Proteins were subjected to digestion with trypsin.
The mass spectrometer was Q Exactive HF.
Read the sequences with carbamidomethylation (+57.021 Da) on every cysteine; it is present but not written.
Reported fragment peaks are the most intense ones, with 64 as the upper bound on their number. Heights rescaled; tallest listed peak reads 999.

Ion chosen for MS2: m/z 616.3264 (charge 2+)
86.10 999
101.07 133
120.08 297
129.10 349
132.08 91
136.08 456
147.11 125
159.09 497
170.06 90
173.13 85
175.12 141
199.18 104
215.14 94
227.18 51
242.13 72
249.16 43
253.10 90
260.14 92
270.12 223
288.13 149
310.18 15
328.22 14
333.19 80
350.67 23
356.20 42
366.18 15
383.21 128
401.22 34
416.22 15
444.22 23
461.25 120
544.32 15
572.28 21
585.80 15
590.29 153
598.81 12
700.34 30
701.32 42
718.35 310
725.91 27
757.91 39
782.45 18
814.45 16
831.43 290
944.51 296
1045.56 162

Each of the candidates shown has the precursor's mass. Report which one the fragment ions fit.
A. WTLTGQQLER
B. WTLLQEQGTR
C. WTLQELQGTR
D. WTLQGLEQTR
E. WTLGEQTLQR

Chosen: B (WTLLQEQGTR).

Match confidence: almost certain
Labelled peaks: 175.12 -> y1, 333.19 -> y3, 461.25 -> y4, 590.29 -> y5, 718.35 -> y6, 831.43 -> y7, 416.22 -> y7^2, 944.51 -> y8, 1045.56 -> y9, 288.13 -> b2, 401.22 -> b3, 444.22 -> y4-NH3, 572.28 -> y5-H2O, 700.34 -> y6-H2O, 701.32 -> y6-NH3, 350.67 -> y6-H2O^2, 270.12 -> b2-H2O, 383.21 -> b3-H2O, 260.14 -> a2, 199.18 -> int(LL-CO), 215.14 -> int(TL), 227.18 -> int(LL), 328.22 -> int(TLL), 86.10 -> immonium L/I, 101.07 -> immonium Q, 159.09 -> immonium W